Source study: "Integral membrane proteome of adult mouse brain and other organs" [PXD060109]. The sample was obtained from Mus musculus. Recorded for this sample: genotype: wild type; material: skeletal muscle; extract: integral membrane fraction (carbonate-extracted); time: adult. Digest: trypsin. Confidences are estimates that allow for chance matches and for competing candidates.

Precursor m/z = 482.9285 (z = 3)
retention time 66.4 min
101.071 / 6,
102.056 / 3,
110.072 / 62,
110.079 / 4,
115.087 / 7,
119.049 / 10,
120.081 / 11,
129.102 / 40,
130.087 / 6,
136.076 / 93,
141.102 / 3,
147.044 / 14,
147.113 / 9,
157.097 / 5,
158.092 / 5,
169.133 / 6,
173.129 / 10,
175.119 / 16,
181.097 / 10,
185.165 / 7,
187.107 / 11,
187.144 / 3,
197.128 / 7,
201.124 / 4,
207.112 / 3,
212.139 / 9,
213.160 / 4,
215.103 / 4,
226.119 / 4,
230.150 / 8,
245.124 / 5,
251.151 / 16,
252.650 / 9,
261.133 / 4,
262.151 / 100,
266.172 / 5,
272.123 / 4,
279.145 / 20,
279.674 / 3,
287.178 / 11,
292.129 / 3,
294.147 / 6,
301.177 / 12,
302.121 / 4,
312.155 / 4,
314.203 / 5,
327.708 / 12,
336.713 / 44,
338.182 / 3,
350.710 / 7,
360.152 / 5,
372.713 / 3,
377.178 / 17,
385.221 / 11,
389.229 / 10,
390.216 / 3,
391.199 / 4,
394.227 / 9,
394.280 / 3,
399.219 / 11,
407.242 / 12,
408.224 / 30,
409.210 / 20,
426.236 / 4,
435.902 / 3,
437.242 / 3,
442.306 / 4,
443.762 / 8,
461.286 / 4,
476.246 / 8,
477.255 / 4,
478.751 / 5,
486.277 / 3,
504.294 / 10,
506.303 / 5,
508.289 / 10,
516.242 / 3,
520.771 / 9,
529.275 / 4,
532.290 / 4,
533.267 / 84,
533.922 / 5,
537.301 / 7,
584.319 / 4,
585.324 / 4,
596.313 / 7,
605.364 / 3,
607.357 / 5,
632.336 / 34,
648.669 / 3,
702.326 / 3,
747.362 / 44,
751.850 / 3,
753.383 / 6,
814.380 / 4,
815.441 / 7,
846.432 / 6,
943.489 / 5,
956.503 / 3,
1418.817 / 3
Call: [+27.9949]-LHKPPVDVGVDSR - 85% or none of these - 15%
PTMs: formylation on the N-terminus; Chemical formula: C63H103N19O20; Theoretical neutral mass: 1445.7627 Da; Explained intensity: 59%; From protein: Monocarboxylate transporter 4 (Slc16a3, P57787); Location: 434-446; Measured neutral mass: 1445.764 Da
Matched peaks: y1 = 175.119 | y2 = 262.151 | y3 = 377.178 | y4 = 476.246 | y5 = 533.267 | y6 = 632.336 | y7 = 747.362 | y8 = 846.432 | y9 = 943.489 | y10 2+ = 520.771 | y12 3+ = 435.902 | b2 = 279.145 | b3 = 407.242 | b4 = 504.294 | b4 2+ = 252.650 | b5 2+ = 301.177 | b6 2+ = 350.710 | b7 = 815.441 | b7 2+ = 408.224 | y1-NH3 = 158.092 | y2-NH3 = 245.124 | y3-NH3 = 360.152 | y5-NH3 = 516.242 | b2-H2O = 261.133 | b3-H2O = 389.229 | b3-NH3 = 390.216 | b5-NH3 = 584.319 | b7-H2O 2+ = 399.219 | a2 = 251.151 | p-NH3 3+ = 477.255 | int. VG-CO = 129.102 | int. VG = 157.097 | int. PV-CO = 169.133 | int. VD-CO = 187.107 | int. PV = 197.128 | int. VD = 215.103 | int. DVG = 272.123 | int. PVD = 312.155 | int. PPVD = 409.210 | imm H = 110.072